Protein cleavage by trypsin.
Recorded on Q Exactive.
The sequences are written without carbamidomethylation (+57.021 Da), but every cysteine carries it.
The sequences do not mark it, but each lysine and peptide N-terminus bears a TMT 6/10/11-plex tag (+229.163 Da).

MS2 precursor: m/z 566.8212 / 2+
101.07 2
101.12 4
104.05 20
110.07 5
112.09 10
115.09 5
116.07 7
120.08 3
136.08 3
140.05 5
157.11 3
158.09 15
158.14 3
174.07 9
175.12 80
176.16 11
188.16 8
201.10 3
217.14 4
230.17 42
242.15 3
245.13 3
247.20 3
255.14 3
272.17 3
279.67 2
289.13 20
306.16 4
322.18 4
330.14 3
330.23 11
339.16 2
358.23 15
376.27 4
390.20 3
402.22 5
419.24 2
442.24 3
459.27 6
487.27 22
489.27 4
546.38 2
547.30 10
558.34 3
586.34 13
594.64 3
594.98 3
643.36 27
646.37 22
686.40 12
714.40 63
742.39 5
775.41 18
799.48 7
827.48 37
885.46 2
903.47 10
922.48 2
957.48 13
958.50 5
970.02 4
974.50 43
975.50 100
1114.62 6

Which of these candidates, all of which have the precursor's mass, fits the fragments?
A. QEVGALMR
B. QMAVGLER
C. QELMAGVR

The answer is A. Matched b and y ions per candidate: 12 for A, 4 for B and 5 for C.

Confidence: 0.99
Interpreted peaks: y1 = 175.12, b5 = 714.40, tag ion = 230.17, b6 = 827.48, b4 = 643.36, b2 = 487.27, y6 = 646.37, M immonium = 104.05, y2-NH3 = 289.13, y7 = 775.41, y1-NH3 = 158.09, b1 = 358.23, b3 = 586.34, a5 = 686.40, a1 = 330.23, R-NH3 immonium = 112.09, y5 = 547.30, a6 = 799.48, a2 = 459.27, y3-NH3 = 402.22, y2 = 306.16, internal LM-CO = 217.14, internal GAL = 242.15, y1-H2O = 157.11, internal LM = 245.13, a3 = 558.34, Q immonium = 101.07, y3 = 419.24